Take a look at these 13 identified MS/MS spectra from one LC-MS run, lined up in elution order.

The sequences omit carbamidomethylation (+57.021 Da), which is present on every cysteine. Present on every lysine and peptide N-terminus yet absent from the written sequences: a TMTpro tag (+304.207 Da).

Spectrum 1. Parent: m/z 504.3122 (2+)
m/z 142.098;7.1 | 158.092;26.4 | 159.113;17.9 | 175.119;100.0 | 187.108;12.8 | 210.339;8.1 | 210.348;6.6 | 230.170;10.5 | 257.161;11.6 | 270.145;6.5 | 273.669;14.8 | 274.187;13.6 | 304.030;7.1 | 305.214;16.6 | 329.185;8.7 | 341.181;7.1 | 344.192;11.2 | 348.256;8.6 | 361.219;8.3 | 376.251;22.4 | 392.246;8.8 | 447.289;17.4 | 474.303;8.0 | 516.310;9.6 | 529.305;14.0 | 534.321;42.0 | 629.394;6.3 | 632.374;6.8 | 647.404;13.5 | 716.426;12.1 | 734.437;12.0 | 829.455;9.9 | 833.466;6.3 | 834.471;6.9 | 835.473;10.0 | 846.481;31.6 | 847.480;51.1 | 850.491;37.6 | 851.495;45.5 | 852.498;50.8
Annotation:
m/z 158.092: y1-NH3
m/z 159.113: internal SV-CO
m/z 175.119: y1
m/z 187.108: internal SV
m/z 257.161: y2-NH3
m/z 274.187: y2
m/z 305.214: whole tag
m/z 344.192: y3-NH3
m/z 348.256: a1
m/z 361.219: y3
m/z 376.251: b1
m/z 447.289: b2
m/z 474.303: y4
m/z 516.310: b3-H2O
m/z 534.321: b3
m/z 629.394: b4-H2O
m/z 632.374: y6
m/z 647.404: b4
m/z 716.426: b5-H2O
m/z 734.437: b5
Peptide matches:
  AASISVR - 99%
Formula: C37[13C]7H79N11[15N]2O13
Bond coverage: 6 of 6
Protein's organism: Rattus norvegicus

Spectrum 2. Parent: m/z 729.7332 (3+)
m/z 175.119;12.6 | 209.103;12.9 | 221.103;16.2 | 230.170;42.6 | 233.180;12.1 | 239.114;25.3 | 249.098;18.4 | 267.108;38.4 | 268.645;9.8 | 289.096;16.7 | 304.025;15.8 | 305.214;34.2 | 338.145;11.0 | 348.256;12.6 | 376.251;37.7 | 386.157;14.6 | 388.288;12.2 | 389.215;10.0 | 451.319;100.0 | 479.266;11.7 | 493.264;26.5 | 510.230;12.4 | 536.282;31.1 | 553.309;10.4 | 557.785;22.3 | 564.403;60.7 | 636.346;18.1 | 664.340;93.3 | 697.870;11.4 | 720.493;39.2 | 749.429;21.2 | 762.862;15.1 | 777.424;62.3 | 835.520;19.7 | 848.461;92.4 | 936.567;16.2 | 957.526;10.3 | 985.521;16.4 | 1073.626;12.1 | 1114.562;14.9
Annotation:
m/z 209.103: internal AH
m/z 221.103: internal HT-H2O
m/z 239.114: internal HT
m/z 249.098: internal HE-H2O
m/z 267.108: internal HE
m/z 289.096: internal CQ
m/z 305.214: whole tag
m/z 338.145: internal AHE
m/z 348.256: a1
m/z 376.251: b1
m/z 451.319: y1
m/z 493.264: b6(2+)
m/z 536.282: b2
m/z 557.785: b7(2+)
m/z 564.403: y2
m/z 636.346: a3
m/z 664.340: b3
m/z 720.493: y4
m/z 749.429: a4
m/z 762.862: b11(2+)
m/z 777.424: b4
m/z 835.520: y5
m/z 848.461: b5
m/z 936.567: y6
m/z 957.526: a6
m/z 985.521: b6
m/z 1073.626: y7
m/z 1114.562: b7
Peptide matches:
  ACQIAHEHTDGVIK - 99%
Formula: C82[13C]14H157N23[15N]4O28S
Bond coverage: 13 of 13

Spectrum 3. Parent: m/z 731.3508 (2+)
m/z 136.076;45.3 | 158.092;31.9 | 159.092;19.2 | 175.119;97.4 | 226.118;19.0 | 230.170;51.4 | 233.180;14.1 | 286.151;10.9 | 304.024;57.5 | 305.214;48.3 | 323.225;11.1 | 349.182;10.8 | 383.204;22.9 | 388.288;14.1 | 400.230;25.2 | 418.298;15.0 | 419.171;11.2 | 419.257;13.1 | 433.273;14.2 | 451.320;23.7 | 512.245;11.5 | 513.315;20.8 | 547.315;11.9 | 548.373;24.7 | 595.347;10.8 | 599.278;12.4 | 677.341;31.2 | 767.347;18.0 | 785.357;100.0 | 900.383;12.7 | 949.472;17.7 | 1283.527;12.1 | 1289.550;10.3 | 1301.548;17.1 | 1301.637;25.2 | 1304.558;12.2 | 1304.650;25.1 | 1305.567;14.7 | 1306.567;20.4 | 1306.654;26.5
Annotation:
m/z 136.076: immonium Y
m/z 158.092: y1-NH3
m/z 159.092: immonium W
m/z 175.119: y1
m/z 305.214: whole tag
m/z 349.182: y3
m/z 433.273: b1
m/z 512.245: y4
m/z 599.278: y5
m/z 677.341: b3
m/z 767.347: y6-H2O
m/z 785.357: y6
m/z 900.383: y7
Peptide matches:
  QEDWSYSSR - 99%
Formula: C57[13C]7H93N15[15N]2O22
Bond coverage: 7 of 8
Protein's organism: Rattus norvegicus

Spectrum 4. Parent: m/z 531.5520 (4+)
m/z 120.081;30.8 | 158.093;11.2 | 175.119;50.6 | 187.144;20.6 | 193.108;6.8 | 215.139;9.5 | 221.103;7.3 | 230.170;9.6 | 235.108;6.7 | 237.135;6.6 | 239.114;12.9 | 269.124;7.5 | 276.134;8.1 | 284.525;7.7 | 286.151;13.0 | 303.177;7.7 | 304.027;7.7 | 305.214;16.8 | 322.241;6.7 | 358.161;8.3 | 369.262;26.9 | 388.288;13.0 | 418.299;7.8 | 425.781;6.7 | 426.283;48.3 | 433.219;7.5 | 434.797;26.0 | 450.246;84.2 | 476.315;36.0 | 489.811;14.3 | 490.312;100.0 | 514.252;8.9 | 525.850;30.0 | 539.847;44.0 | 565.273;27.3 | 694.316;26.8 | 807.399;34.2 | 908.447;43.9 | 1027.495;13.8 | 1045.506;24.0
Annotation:
m/z 120.081: immonium F
m/z 158.093: y1-NH3
m/z 175.119: y1
m/z 187.144: internal TL-CO
m/z 215.139: internal TL
m/z 221.103: internal HT-H2O
m/z 237.135: internal VH
m/z 239.114: internal HT
m/z 276.134: internal FQ
m/z 286.151: y2-NH3
m/z 303.177: y2
m/z 305.214: whole tag
m/z 358.161: internal LED
m/z 369.262: b1(2+)
m/z 426.283: b2(2+)
m/z 433.219: y3-NH3
m/z 450.246: y3
m/z 490.312: b3(2+)
m/z 514.252: y8-H2O(2+)
m/z 539.847: b4(2+)
m/z 565.273: y4
m/z 694.316: y5
m/z 807.399: y6
m/z 908.447: y7
m/z 1027.495: y8-H2O
m/z 1045.506: y8
Peptide matches:
  KNQVHTLEDFQR - 99%
Formula: C81[13C]14H153N23[15N]4O27
Bond coverage: 11 of 11
Protein's organism: Rattus norvegicus

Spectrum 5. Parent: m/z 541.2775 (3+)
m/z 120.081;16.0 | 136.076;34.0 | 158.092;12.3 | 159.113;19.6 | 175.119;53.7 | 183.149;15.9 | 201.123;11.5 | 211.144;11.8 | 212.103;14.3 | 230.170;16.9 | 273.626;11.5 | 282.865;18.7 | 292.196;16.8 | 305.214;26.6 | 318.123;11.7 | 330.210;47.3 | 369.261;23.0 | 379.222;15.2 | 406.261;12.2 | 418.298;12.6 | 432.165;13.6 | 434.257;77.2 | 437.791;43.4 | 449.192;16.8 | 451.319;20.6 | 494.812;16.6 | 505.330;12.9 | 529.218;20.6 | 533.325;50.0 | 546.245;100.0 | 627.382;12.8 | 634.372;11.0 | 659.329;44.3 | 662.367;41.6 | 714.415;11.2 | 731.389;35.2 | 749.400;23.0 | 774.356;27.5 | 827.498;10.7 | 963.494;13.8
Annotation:
m/z 158.092: y1-NH3
m/z 175.119: y1
m/z 183.149: internal LP-CO
m/z 211.144: internal LP
m/z 212.103: internal PN
m/z 273.626: y4(2+)
m/z 305.214: whole tag
m/z 318.123: y2-NH3
m/z 406.261: a1
m/z 432.165: y3-NH3
m/z 434.257: b1
m/z 449.192: y3
m/z 505.330: a2
m/z 529.218: y4-NH3
m/z 533.325: b2
m/z 546.245: y4
m/z 634.372: a3
m/z 659.329: y5
m/z 662.367: b3
m/z 731.389: b4-H2O
m/z 749.400: b4
m/z 774.356: y6
m/z 963.494: b6
Peptide matches:
  EVESVDLPNCR - 99%
Formula: C61[13C]7H113N17[15N]2O24S
Bond coverage: 9 of 10
Protein's organism: Rattus norvegicus

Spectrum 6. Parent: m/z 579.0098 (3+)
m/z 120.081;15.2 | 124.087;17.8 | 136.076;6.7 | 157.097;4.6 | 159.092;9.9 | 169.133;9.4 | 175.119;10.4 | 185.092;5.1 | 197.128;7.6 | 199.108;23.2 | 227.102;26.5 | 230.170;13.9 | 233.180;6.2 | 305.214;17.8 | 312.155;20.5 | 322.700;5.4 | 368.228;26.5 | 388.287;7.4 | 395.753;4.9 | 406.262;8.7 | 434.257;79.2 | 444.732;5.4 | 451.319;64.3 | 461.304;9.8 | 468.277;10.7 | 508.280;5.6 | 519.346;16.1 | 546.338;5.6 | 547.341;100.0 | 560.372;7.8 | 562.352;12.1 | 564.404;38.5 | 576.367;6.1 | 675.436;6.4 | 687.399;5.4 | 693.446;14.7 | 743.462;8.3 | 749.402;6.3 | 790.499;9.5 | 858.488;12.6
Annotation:
m/z 157.097: internal SP-CO
m/z 169.133: internal PV-CO
m/z 185.092: internal SP
m/z 197.128: internal PV
m/z 199.108: internal PE-CO
m/z 227.102: internal PE
m/z 305.214: whole tag
m/z 312.155: internal PVD
m/z 395.753: y4(2+)
m/z 406.262: a1
m/z 434.257: b1
m/z 451.319: y1
m/z 519.346: a2
m/z 547.341: b2
m/z 564.404: y2
m/z 675.436: y3-H2O
m/z 693.446: y3
m/z 743.462: b4
m/z 790.499: y4
m/z 858.488: b5
Peptide matches:
  EIPVDSPELK - 99%
Formula: C66[13C]14H133N13[15N]4O24
Bond coverage: 8 of 9

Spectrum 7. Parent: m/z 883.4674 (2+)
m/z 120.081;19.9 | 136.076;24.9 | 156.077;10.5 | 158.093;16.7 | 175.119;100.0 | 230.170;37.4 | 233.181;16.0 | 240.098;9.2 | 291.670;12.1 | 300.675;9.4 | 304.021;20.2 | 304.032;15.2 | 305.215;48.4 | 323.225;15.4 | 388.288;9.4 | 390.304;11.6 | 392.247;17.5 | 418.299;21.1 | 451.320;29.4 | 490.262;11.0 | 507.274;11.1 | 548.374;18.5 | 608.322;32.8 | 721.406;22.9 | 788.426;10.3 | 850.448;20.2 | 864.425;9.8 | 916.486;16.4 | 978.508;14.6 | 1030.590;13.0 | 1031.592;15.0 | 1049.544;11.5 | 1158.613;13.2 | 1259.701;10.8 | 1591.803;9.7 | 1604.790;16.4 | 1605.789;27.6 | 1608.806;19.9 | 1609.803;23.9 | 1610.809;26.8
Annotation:
m/z 158.093: y1-NH3
m/z 175.119: y1
m/z 305.215: whole tag
m/z 392.247: b1
m/z 490.262: y4
m/z 608.322: b3
m/z 721.406: b4
m/z 788.426: y7
m/z 850.448: b5
m/z 916.486: y8
m/z 978.508: b6
m/z 1049.544: b7
m/z 1158.613: y10
m/z 1591.803: b12
Peptide matches:
  SSEIEQAVQSLDR - 99%
Formula: C67[13C]7H125N19[15N]2O28
Bond coverage: 8 of 12
Protein's organism: Rattus norvegicus

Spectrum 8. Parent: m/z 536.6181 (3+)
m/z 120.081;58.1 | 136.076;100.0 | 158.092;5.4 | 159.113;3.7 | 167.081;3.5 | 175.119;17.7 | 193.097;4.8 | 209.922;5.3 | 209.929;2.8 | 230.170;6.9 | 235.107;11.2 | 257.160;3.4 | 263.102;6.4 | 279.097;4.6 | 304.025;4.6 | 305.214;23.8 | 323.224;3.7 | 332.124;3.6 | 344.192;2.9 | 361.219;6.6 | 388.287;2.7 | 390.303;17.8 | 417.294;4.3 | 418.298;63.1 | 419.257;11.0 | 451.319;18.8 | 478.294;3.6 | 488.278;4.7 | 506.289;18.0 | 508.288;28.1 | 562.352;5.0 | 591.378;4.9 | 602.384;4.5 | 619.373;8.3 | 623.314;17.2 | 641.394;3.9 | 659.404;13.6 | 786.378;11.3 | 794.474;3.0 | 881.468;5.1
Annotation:
m/z 120.081: immonium F
m/z 136.076: immonium Y
m/z 158.092: y1-NH3
m/z 175.119: y1
m/z 235.107: internal FS
m/z 257.160: y2-NH3
m/z 263.102: internal DF
m/z 279.097: internal YD
m/z 305.214: whole tag
m/z 344.192: y3-NH3
m/z 361.219: y3
m/z 390.303: a1
m/z 418.298: b1
m/z 508.288: y4
m/z 602.384: b3
m/z 623.314: y5
m/z 641.394: b4-H2O
m/z 659.404: b4
m/z 786.378: y6
Peptide matches:
  LPSGYYDFSVR - 99%
Formula: C69[13C]7H111N15[15N]2O21
Bond coverage: 8 of 10
Protein's organism: Rattus norvegicus

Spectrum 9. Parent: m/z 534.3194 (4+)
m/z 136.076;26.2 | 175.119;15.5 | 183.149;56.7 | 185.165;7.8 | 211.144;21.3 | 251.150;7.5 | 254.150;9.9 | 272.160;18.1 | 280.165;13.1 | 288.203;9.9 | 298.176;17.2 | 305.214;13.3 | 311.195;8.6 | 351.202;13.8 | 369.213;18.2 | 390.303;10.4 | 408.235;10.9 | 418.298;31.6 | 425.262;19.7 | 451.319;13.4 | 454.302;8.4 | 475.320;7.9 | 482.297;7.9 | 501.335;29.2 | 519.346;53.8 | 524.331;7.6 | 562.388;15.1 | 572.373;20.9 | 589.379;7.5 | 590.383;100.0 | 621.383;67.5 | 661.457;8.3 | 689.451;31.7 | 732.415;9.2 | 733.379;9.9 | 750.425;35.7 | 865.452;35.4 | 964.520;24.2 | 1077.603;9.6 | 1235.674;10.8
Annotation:
m/z 175.119: y1
m/z 183.149: internal PL-CO
m/z 211.144: internal PL
m/z 251.150: internal HI
m/z 254.150: internal TAV-H2O
m/z 272.160: internal TAV
m/z 280.165: internal PLS-H2O
m/z 288.203: y2
m/z 298.176: internal PLS
m/z 305.214: whole tag
m/z 311.195: y5(2+)
m/z 369.213: internal TAVP
m/z 390.303: a1
m/z 408.235: y3-NH3
m/z 418.298: b1
m/z 425.262: y3
m/z 482.297: internal PLSAL
m/z 501.335: b2-H2O
m/z 519.346: b2
m/z 524.331: y4
m/z 562.388: a3
m/z 572.373: b3-H2O
m/z 590.383: b3
m/z 621.383: y5
m/z 661.457: a4
m/z 689.451: b4
m/z 732.415: y6-H2O
m/z 750.425: y6
m/z 865.452: y7
m/z 964.520: y8
m/z 1077.603: y9
m/z 1235.674: y11
Peptide matches:
  LTAVPLSALVDEPVHIR - 99%
Formula: C91[13C]7H165N23[15N]2O27
Bond coverage: 14 of 16
Protein's organism: Rattus norvegicus

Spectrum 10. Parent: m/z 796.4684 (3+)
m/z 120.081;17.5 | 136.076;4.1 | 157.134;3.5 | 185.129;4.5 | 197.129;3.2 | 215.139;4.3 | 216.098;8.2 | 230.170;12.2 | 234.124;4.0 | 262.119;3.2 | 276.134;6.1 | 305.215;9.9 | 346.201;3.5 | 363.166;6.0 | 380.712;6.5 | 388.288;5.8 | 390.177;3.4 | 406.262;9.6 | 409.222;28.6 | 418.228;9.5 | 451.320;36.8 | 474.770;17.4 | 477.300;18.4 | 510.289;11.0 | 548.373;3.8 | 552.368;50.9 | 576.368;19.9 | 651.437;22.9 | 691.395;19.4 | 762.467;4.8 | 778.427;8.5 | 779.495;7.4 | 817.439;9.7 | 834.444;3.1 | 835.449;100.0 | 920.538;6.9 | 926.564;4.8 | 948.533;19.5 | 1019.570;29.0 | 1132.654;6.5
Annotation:
m/z 120.081: immonium F
m/z 157.134: internal IA-CO
m/z 185.129: internal IA
m/z 197.129: internal LT-H2O
m/z 215.139: internal LT
m/z 216.098: internal TN
m/z 234.124: internal NF-CO
m/z 262.119: internal NF
m/z 276.134: internal FQ
m/z 305.215: whole tag
m/z 363.166: internal TNF
m/z 390.177: internal NFQ
m/z 406.262: b1
m/z 451.320: y1
m/z 477.300: b2
m/z 548.373: a3
m/z 552.368: y2
m/z 576.368: b3
m/z 651.437: y3
m/z 691.395: b4
m/z 762.467: y4-NH3
m/z 778.427: b5
m/z 779.495: y4
m/z 817.439: b6-H2O
m/z 835.449: b6
m/z 920.538: a7
m/z 926.564: y5
m/z 948.533: b7
m/z 1019.570: b8
m/z 1132.654: b9
Peptide matches:
  TAVDSGIALLTNFQVTK at M+1 - 90%
Formula: C95[13C]14H182N22[15N]4O32
Bond coverage: 14 of 16

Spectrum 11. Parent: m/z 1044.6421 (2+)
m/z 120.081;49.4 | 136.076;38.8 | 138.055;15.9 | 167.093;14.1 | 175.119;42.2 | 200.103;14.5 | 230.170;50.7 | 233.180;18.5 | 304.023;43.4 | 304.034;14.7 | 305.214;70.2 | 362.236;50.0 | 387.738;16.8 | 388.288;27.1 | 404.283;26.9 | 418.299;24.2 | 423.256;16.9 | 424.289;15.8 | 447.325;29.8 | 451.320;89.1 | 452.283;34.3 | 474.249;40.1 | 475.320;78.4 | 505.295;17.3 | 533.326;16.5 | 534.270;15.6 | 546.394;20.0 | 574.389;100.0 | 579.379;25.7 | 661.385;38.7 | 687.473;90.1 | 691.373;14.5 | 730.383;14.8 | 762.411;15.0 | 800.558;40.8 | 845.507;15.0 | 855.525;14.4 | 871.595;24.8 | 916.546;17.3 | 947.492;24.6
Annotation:
m/z 120.081: immonium F
m/z 136.076: immonium Y
m/z 305.214: whole tag
m/z 362.236: b1
m/z 447.325: a2
m/z 451.320: y1
m/z 475.320: b2
m/z 546.394: a3
m/z 574.389: b3
m/z 579.379: y2
m/z 687.473: b4
m/z 800.558: b5
m/z 855.525: y4
m/z 871.595: b6
Peptide matches:
  GLVLIAFSQYLQK - 99%
Formula: C87[13C]14H164N18[15N]4O24
Bond coverage: 9 of 12
Protein's organism: Rattus norvegicus

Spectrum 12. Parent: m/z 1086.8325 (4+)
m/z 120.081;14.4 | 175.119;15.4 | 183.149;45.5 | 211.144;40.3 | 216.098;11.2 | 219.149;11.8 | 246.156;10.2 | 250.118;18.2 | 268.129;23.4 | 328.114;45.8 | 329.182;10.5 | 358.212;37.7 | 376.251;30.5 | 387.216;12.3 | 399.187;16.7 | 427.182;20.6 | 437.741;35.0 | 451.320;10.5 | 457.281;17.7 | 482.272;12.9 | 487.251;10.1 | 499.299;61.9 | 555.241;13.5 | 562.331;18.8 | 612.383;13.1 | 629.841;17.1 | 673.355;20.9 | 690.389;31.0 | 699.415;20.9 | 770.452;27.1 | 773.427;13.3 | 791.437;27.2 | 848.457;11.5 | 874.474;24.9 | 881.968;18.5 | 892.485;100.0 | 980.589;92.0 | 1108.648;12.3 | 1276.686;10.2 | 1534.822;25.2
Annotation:
m/z 120.081: immonium F
m/z 175.119: y1
m/z 183.149: internal PI-CO
m/z 211.144: internal PI
m/z 216.098: internal TN
m/z 246.156: y2
m/z 328.114: internal PDD
m/z 329.182: internal TNL
m/z 358.212: internal PIF
m/z 376.251: b1
m/z 427.182: internal DVPD
m/z 457.281: internal PIFV
m/z 482.272: y5-NH3
m/z 499.299: y5
m/z 555.241: internal PDDVQ
m/z 562.331: b2
m/z 612.383: y6
m/z 673.355: internal PIFVTD
m/z 690.389: b3
m/z 699.415: y7
m/z 770.452: y8
m/z 773.427: b4-H2O
m/z 791.437: b4
m/z 874.474: b5-H2O
m/z 892.485: b5
m/z 980.589: y10
m/z 1108.648: y11
m/z 1276.686: b9
m/z 1534.822: y15
Peptide matches:
  AWQTTPSTVSATNLIYPIFVTDVPDDVQPIASLPGVAR - 90%
Formula: C192[13C]7H312N46[15N]2O60
Bond coverage: 15 of 37
Protein's organism: Rattus norvegicus

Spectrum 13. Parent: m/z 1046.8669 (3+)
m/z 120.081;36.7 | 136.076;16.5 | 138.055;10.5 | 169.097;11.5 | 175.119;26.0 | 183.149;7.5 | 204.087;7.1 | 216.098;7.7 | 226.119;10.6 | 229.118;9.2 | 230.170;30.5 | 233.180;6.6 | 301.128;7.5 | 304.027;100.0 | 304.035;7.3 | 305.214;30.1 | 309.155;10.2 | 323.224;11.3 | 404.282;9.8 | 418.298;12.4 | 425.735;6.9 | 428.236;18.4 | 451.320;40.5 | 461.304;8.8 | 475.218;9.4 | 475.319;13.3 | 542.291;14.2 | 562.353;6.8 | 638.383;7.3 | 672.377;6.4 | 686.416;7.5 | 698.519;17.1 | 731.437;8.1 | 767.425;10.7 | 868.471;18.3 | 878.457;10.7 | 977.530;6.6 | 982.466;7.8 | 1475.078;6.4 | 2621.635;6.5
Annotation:
m/z 120.081: immonium F
m/z 136.076: immonium Y
m/z 175.119: y1
m/z 226.119: internal PAG
m/z 305.214: whole tag
m/z 475.319: b2
m/z 638.383: b3
m/z 767.425: b4
m/z 868.471: b5
m/z 982.466: y8
Peptide matches:
  GIYETPAGTILYHAHLDIEAFTMDR - 85%
  something unlisted - 15%
Formula: C136[13C]7H217N33[15N]2O42S
Bond coverage: 6 of 24
Protein's organism: Rattus norvegicus

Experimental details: In terms of species, the sample is from Rattus norvegicus. Tissue lysed in RIPA buffer with inhibitors; SP3 digestion with trypsin; TMTpro 16-plex labelling; two fractions; nano-LC (UltiMate 3000, NanoMate ESI) on Q Exactive HF, top-15 data-dependent acquisition. Recorded for this sample: strain: Wistar (RjHan:WI), male; material: liver; fraction: 2. Protease for the digest: trypsin. The fragmentation method was HCD, and the measurements were made on Q Exactive HF.